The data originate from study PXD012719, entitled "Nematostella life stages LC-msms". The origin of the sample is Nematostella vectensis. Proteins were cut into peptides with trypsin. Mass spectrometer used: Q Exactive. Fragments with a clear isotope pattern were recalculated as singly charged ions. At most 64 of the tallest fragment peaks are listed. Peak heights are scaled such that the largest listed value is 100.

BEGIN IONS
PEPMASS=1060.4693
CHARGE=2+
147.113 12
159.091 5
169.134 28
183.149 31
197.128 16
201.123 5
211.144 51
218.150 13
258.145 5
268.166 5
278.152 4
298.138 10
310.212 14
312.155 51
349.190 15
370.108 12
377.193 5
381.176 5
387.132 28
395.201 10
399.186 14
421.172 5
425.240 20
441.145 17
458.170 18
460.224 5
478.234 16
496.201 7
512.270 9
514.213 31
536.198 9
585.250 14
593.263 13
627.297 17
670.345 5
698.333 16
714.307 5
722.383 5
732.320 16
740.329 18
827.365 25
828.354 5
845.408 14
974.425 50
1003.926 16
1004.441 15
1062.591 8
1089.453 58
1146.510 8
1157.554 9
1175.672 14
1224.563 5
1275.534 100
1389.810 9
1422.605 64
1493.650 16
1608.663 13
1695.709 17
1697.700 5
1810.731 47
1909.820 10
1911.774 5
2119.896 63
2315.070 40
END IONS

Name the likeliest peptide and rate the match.
LPVDSDAFWDFSFDEMAK, 99%

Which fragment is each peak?
y1: 147.113
imm W: 159.091
int. PV-CO: 169.134
a2: 183.149
int. PV: 197.128
y2-NH3: 201.123
b2: 211.144
y2: 218.150
b3: 310.212
int. PVD: 312.155
y3: 349.190
int. PVDS: 399.186
int. SDAF: 421.172
b4: 425.240
y4-H2O: 460.224
y4: 478.234
b5: 512.270
int. PVDSD: 514.213
int. PVDSDA: 585.250
y5: 593.263
b6: 627.297
a7: 670.345
b7: 698.333
y6: 740.329
y7: 827.365
b8: 845.408
y8: 974.425
y17++: 1003.926
y9: 1089.453
b10: 1146.510
y10: 1275.534
y11: 1422.605
y12: 1493.650
y13: 1608.663
y14: 1695.709
y15: 1810.731

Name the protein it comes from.
Lipase (NEMVEDRAFT_v1g171796, A7SL62), residues 147 to 164; number of other genes with the same peptide: 2.